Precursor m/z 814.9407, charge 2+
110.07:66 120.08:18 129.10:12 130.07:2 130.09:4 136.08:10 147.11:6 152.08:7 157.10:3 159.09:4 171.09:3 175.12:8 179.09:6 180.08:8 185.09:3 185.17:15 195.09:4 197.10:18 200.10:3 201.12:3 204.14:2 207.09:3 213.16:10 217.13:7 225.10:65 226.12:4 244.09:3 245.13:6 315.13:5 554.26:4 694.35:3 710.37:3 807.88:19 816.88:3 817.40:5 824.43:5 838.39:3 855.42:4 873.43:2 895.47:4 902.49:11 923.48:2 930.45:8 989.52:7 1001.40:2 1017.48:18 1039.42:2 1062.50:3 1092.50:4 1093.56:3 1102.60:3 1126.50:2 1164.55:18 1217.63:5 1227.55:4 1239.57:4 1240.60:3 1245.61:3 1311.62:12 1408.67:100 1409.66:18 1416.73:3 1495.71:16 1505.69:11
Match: VIAQDLSPESTLVEK
Estimated confidence: 90%
Mods: none; Calculated mass: 1627.8669 Da; Precursor error: -0.0 ppm; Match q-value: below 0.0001
What each peak is:
  147.11 y1+
  902.49 y8+
  989.52 y9+
  1102.60 y10+
  1217.63 y11+
  1416.73 y13+
  213.16 b2+
  129.10 y1-H2O+
  130.09 y1-NH3+
  710.37 b7-NH3+
  185.17 a2+

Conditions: Digestion protease: trypsin. Fragmentation mode: HCD.